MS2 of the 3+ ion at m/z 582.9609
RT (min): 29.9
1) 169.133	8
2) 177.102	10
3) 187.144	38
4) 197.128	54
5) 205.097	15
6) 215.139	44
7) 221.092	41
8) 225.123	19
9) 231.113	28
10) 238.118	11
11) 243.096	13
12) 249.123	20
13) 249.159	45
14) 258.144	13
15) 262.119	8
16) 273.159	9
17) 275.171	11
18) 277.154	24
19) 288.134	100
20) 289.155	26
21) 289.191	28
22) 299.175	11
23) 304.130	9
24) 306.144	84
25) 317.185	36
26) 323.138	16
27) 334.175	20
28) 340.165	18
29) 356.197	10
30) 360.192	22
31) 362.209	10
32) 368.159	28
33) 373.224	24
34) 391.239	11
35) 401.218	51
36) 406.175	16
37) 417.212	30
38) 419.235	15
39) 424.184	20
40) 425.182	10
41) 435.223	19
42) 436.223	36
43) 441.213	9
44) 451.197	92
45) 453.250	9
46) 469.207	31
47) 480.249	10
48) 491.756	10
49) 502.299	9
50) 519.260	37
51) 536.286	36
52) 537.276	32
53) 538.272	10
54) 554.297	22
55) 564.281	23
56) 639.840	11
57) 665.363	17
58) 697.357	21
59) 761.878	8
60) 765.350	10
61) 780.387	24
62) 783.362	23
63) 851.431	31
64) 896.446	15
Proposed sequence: (pyro)-QLEDGRTLADYNIQK (0.50); or (pyro)-QLEDGRTIADYNIQK (0.50)
Ion assignments, assuming the first:
- 197.13: a2
- 225.12: b2
- 258.14: y2-NH3
- 275.17: y2
- 417.21: y7-H2O^2
- 502.30: y4
- 639.84: y11^2
- 665.36: y5
- 697.36: y12^2
- 761.88: y13^2
- 765.35: b7-H2O
- 780.39: y6
- 783.36: b7
- 851.43: y7
- 896.45: b8

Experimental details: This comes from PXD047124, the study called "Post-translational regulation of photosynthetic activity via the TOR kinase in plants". This sample is of Nicotiana benthamiana origin. Sample conditions: material: leaf. The proteins underwent trypsin digestion. The peptide ions were fragmented by HCD; the mass spectrometer was Q Exactive.